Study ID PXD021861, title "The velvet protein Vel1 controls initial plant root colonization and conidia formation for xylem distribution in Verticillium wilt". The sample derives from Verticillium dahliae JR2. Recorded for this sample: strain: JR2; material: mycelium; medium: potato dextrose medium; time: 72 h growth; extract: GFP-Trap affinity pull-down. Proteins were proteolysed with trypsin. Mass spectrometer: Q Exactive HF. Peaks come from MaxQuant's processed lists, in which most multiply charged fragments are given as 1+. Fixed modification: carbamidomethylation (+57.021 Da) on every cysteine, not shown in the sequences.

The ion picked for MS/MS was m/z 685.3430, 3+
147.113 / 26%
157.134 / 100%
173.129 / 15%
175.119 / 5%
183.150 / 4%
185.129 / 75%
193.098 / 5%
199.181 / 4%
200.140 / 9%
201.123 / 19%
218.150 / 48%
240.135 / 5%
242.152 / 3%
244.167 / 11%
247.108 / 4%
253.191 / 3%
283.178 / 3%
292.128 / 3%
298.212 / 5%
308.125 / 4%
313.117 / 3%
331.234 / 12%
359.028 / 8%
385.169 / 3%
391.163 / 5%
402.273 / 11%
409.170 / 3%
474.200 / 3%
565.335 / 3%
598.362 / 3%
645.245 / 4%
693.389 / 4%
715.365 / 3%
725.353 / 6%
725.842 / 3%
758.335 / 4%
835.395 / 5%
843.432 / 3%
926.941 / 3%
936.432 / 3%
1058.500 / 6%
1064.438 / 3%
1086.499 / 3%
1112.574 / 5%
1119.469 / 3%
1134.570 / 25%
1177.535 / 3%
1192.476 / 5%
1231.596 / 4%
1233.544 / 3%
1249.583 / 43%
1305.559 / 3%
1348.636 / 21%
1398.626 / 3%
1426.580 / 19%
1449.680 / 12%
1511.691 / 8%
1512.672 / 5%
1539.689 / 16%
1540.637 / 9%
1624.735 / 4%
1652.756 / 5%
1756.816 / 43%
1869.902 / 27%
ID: ALLSGYTVDGSFQQYAIAK and a sodium ion in place of a proton (+21.982 Da), position not fixed by the fragments, 0.90
Protein: alcohol dehydrogenase (BJF96_g4110, A0A2J8CIU0)
Peak labels: y1 = 147.113; a2 = 157.134; b2 = 185.129; y2-H2O = 200.140; y2-NH3 = 201.123; y2 = 218.150; QY internal = 292.128; b3 = 298.212; SGY internal = 308.125; y3 = 331.234; y4 = 402.273; SGYT internal = 409.170; y5 = 565.335; y6 = 693.389; y13++ = 725.353; y15++ = 835.395; y17-NH3++ = 926.941; b11 = 1086.499; y10 = 1112.574; y11 = 1249.583; b15 = 1652.756; y16 = 1756.816; y17 = 1869.902